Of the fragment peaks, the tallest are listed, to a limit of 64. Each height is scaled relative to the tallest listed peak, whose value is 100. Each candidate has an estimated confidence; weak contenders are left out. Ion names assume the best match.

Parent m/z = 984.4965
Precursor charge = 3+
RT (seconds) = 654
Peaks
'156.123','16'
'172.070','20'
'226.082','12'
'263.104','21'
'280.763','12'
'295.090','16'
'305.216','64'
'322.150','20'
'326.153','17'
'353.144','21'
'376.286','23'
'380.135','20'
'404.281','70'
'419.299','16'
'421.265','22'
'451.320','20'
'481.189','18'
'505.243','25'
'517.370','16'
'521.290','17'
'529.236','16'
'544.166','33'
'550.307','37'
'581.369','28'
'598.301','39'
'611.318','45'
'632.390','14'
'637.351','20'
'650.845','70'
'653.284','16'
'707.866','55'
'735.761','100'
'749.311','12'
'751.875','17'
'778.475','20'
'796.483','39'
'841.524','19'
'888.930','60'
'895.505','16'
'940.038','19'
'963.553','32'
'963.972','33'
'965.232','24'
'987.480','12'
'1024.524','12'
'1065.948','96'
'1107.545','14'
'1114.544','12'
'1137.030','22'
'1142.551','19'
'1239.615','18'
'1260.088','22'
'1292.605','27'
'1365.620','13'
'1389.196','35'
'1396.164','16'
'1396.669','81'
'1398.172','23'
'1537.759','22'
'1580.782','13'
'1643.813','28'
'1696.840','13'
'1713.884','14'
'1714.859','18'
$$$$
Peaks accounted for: 451.320: y1 +K(+304.21); 841.524: y4 +SFR; 421.265: y4^2; 550.307: y6^2 +EE; 707.866: y9^2 +DAE; 1713.884: y12 +ALD; 404.281: b1 +(+304.21)-V; 517.370: b2 +I; 632.390: b3 +D; 1537.759: b11; 1696.840: y12-NH3; 376.286: a1; 305.216: tag ion
Matches:
- (+304.21)-VIDFDENTALDDAEEESFRK(+304.21), probability 0.90
Formula: C116[13C]14H201N27[15N]4O46
Bonds covered: 8 of 19
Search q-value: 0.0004
Species: Homo sapiens
Order taken from the database: F4-T8, A9-D11, D12-E14, S17-R19

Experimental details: The biological source of the sample is Homo sapiens. Conditions of this sample: run type: fraction series; material: spinal cord tissue; extract: high-pH reversed-phase peptide fraction; fraction: 49. Digestion protease: trypsin. Tandem mass spectra were obtained on Orbitrap Astral by means of HCD fragmentation.